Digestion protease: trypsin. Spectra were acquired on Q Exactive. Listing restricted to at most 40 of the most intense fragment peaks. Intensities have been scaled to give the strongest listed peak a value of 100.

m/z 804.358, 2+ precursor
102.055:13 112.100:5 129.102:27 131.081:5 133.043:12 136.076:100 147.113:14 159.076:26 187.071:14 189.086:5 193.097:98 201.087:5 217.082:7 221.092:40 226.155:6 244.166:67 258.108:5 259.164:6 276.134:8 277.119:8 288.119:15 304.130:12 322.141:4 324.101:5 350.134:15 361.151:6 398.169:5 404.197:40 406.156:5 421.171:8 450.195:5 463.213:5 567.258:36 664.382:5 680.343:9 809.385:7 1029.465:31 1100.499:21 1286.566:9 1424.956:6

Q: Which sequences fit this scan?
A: GYTGEAGYEIYC[Carbamidomethyl]PK
Conf.: almost certain

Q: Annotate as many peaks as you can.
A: {"102.06": "imm(E)", "129.10": "y1-H2O", "131.08": "TG-CO internal", "133.04": "imm(C(cam))", "136.08": "imm(Y)", "147.11": "y1", "159.08": "TG internal", "187.07": "GE internal", "193.10": "a2", "201.09": "EA internal", "221.09": "b2", "226.16": "y2-H2O", "244.17": "y2", "258.11": "GEA internal", "288.12": "TGE internal", "304.13": "b3-H2O", "322.14": "b3", "324.10": "YC[Carbamidomethyl] internal", "350.13": "GYE internal", "361.15": "b4-H2O", "404.20": "y3", "421.17": "EAGY internal", "567.26": "y4", "680.34": "y5", "809.39": "y6", "1029.47": "y8", "1100.50": "y9", "1286.57": "y11"}

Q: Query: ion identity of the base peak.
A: m/z 136.076 is imm(Y): the immonium ion of tyrosine.

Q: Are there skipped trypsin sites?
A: None present.

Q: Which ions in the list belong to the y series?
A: y1, y2, y3, y4, y5, y6, y8, y9 and y11.

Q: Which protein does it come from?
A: aminomethyltransferase (gcvT, S5ZVJ4, Treponema pedis), residues 186 to 199.